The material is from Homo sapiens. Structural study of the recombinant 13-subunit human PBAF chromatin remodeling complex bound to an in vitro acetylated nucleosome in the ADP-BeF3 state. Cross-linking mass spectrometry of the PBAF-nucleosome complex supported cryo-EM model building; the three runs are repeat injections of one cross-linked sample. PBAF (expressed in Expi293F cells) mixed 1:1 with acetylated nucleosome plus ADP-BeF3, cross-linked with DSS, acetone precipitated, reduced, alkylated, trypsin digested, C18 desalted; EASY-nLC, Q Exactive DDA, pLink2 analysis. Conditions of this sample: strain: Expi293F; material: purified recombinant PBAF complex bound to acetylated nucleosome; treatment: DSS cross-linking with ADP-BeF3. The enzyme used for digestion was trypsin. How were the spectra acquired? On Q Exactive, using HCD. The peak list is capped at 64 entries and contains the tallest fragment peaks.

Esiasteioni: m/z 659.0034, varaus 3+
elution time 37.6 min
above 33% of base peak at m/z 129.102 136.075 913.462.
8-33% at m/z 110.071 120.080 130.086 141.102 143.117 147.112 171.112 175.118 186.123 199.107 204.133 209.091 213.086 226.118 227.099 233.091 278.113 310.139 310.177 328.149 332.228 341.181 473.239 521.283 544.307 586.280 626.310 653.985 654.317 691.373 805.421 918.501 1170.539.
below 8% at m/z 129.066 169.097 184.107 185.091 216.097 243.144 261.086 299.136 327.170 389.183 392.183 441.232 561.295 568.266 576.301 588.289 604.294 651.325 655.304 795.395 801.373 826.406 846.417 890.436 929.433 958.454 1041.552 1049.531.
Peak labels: 175.118 = y1 +R, 561.295 = y5, 795.395 = y7 +SF, 958.454 = y8 +Y, 1170.539 = y10 +PD, 846.417 = y14++, 171.112 = b2 +AV, 143.117 = a2, 110.071 = Imm-H, 120.080 = Imm-F, 136.075 = Imm-Y
Interpretation: AVIK(cam)AQHPDYSFGELSR (confidence 35%) / AVIKAQH(cam)PDYSFGELSR (confidence 35%)